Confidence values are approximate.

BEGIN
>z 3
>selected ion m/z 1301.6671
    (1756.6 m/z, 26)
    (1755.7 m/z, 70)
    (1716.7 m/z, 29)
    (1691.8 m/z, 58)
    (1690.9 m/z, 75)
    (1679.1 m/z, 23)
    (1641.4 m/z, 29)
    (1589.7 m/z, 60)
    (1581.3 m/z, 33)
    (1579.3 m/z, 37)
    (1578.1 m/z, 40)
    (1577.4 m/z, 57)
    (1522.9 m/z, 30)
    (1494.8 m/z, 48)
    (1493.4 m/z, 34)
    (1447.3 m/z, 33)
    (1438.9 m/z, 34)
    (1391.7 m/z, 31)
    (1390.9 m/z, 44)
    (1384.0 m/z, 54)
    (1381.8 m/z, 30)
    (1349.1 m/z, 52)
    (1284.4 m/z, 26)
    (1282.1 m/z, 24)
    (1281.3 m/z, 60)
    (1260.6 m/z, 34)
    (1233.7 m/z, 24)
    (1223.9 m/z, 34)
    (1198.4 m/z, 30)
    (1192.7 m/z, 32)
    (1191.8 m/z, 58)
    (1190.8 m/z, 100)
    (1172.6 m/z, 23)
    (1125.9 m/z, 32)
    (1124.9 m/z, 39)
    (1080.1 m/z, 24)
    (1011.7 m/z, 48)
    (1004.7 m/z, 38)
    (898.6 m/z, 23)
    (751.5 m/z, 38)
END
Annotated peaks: y7 (751.5), y8 +M[Oxidation] (898.6), y9 +L (1011.7), y10 +I (1124.9), y11 +V (1223.9), y13 +SQ (1438.9), y23++ (1281.3), y31++ (1716.7), b16 (1679.1), b32++ (1690.9), y10 13C (1125.9)
Likeliest peptide: EGGLDYLGNPNLVHAQSILAIW[Dioxidation]ASQVILM[Oxidation]GAVEGYR (0.30); other (0.70)
Neutral mass: 3901.979 Da

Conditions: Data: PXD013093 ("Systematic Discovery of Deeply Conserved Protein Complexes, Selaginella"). Taxonomy: Selaginella moellendorffii. Sample conditions: run type: fraction series; material: green tissue; extract: native protein extract, size exclusion chromatography; fraction: SEC fraction 06. The peptides come from proteins digested with trypsin. Run on Orbitrap Fusion Lumos. Fragment m/z values are accurate only to about 0.5.